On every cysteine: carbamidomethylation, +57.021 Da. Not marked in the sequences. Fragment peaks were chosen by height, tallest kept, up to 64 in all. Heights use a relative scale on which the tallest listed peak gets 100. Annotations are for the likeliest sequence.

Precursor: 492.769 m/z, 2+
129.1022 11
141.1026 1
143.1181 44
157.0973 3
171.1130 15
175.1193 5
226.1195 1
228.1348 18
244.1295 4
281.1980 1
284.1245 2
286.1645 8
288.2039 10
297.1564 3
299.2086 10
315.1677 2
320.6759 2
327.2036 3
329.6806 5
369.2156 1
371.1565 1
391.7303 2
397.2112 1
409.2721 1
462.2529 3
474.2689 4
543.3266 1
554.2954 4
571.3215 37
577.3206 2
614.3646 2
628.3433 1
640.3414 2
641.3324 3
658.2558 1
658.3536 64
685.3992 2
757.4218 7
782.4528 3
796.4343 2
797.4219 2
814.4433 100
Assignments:
y1 +R 175.1193
y5 543.3266
y6 +A 614.3646
y7 +A 685.3992
y8 +P 782.4528
y8 2+ 391.7303
First choice: AMPAATGIPR
Estimated probability: 90%
Calculated monoisotopic mass: 983.5222 Da
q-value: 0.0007
Protein match: Glutathione hydrolase proenzyme (ggtA, I6X9S5)
Residues: 321-330
Measured neutral mass: 983.523 Da
Likely co-fragmented peptide: AVGVSPGELR, charge 2, m/z 492.78; its peaks: b2 171.1130, b3 228.1348, y2 288.2039, b4 327.2036, y4 474.2689, y5 571.3215, y6 658.3536, y7 757.4218, y8 814.4433

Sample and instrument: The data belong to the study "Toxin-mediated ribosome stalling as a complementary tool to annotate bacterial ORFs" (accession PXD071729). Material from Mycobacterium tuberculosis H37Rv was analysed. Digestion of the proteins employed trypsin. The data come from Orbitrap Eclipse.